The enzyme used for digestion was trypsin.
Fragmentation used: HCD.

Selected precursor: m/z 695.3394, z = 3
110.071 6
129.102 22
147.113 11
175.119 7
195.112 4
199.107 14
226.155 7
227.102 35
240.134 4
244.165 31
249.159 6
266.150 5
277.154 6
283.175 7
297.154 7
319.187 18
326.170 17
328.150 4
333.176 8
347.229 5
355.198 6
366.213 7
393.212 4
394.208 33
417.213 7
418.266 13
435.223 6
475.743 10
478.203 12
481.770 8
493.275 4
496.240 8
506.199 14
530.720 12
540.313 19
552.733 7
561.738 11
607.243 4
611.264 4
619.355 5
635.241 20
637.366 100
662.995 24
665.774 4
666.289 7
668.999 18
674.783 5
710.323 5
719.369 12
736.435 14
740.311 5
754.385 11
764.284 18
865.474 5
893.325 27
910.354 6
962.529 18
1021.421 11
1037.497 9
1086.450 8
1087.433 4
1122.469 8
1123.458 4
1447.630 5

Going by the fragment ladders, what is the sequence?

Neutral precursor mass: 2082.996 Da, from m/z 695.3394 at charge 3+.

Stepping through the y ions from the C-terminus, beginning from water plus a proton (19.018):
y1 147.113: +128.095 = K
y2 244.165: +97.052 = P
y? 540.313: +296.148 = an unread stretch
y? 637.366: +97.053 = P
y? 736.435: +99.069 = V
y? 865.474: +129.039 = E
y? 962.529: +97.055 = P
The gap from the last y ion to the whole peptide (MH+) is 1121.47, which corresponds to an unread stretch

b series, read from the N-terminus, beginning at a proton (1.007):
b? 506.199: +505.192 = an unread stretch
b? 635.241: +129.042 = E
b? 764.284: +129.043 = E
b? 893.325: +129.041 = E
b? 1021.421: +128.096 = K
b? 1122.469: +101.048 = T
b? 1447.630: +325.161 = an unread stretch

That gives [505.192 Da]EEEKTPEVP[296.148 Da]PK; these steps do not settle the rest.

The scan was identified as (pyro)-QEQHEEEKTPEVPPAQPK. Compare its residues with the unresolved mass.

Gap 505.192 -> (pyro)-QEQH (505.192)
Gap 296.148 -> PAQ (296.148)
Whole peptide: calculated 2082.986 Da, measured 2082.996.

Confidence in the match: 99%
Assignments: [(147.113, "y_1"), (244.165, "y_2"), (540.313, "y_5"), (637.366, "y_6"), (319.187, "y_6^2+"), (736.435, "y_7"), (865.474, "y_8"), (962.529, "y_9"), (481.770, "y_9^2+"), (506.199, "b_4"), (635.241, "b_5"), (764.284, "b_6"), (893.325, "b_7"), (1021.421, "b_8"), (1122.469, "b_9"), (561.738, "b_9^2+"), (674.783, "b_11^2+"), (1447.630, "b_12"), (129.102, "y_1-H2O"), (226.155, "y_2-H2O"), (355.198, "y_3-NH3"), (552.733, "b_9-H2O^2+"), (665.774, "b_11-H2O^2+"), (478.203, "a_4"), (607.243, "a_5"), (195.112, "internal PP"), (199.107, "internal TP"), (227.102, "internal PE"), (266.150, "internal PPA"), (297.154, "internal PAQ"), (326.170, "internal PEV"), (328.150, "internal TPE"), (394.208, "internal PPAQ"), (110.071, "imm(H)")]